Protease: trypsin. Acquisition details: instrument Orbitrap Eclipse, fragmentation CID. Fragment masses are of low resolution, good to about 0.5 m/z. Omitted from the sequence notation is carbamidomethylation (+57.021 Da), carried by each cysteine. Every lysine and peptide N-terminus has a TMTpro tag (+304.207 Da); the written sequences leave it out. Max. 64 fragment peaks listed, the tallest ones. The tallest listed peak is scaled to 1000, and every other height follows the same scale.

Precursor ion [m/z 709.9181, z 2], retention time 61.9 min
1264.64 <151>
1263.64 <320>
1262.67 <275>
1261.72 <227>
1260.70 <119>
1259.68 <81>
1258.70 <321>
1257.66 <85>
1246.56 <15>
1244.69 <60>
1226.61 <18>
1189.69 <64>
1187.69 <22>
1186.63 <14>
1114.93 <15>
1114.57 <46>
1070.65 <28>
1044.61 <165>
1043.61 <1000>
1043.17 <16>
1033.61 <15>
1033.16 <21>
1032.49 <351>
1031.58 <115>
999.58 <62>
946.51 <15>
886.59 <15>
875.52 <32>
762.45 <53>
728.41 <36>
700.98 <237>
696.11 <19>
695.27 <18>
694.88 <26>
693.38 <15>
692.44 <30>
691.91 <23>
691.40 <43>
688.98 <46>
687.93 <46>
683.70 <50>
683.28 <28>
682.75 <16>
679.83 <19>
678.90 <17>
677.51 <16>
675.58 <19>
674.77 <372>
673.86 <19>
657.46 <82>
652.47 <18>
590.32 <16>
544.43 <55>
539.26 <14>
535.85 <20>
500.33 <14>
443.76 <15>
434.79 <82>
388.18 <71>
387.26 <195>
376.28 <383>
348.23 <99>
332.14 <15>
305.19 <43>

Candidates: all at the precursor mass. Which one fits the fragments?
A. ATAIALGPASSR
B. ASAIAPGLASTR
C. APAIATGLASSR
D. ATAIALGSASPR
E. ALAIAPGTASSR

The answer is C, APAIATGLASSR.

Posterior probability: 0.99
What each peak is: {"y_7": 691.40, "y_8": 762.45, "y_9": 875.52, "y_11": 1043.61, "b_1": 376.28, "b_3": 544.43, "b_4": 657.46, "b_5": 728.41, "b_7": 886.59, "b_8": 999.58, "b_9": 1070.65, "b_11": 1244.69, "a_1": 348.23, "prec-H2O++": 700.98, "y_11 iso1": 1044.61}